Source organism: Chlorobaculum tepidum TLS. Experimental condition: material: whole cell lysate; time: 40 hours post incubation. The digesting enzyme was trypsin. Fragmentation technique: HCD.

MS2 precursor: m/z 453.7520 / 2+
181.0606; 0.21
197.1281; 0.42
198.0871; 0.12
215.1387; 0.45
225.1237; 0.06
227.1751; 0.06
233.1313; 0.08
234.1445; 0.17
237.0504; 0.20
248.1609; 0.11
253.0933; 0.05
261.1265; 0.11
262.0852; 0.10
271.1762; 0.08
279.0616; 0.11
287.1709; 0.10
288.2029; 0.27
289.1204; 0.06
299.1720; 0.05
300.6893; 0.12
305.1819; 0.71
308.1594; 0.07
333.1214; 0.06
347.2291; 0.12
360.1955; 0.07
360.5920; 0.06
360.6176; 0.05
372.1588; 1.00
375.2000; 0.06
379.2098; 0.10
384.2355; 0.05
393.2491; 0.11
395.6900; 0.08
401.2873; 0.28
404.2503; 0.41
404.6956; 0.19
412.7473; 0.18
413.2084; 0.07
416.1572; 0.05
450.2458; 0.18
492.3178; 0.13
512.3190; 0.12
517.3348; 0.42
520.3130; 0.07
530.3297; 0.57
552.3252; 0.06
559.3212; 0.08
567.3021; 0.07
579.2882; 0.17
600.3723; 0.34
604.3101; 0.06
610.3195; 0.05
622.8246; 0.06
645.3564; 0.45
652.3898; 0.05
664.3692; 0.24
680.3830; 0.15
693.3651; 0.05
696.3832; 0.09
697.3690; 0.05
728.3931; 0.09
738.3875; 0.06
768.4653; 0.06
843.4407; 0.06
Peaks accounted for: 215.1387 -> a2, 225.1237 -> b2-18, 248.1609 -> y2, 287.1709 -> y3-18, 305.1819 -> y3, 360.1955 -> int. M[Oxidation]LV, 372.1588 -> b3-18, 404.2503 -> y4, 517.3348 -> y5, 600.3723 -> y6-64, 664.3692 -> y6
Interpretation: EIM[Oxidation]LVGTK - 99%
Elemental formula: C39H71N9O13S; Intensity explained: 38%; Backbone bonds with an ion: 5 of 7; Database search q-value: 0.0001; Source protein: Small ribosomal subunit protein uS2 (rpsB, Q8KBK6); Residues: 67-74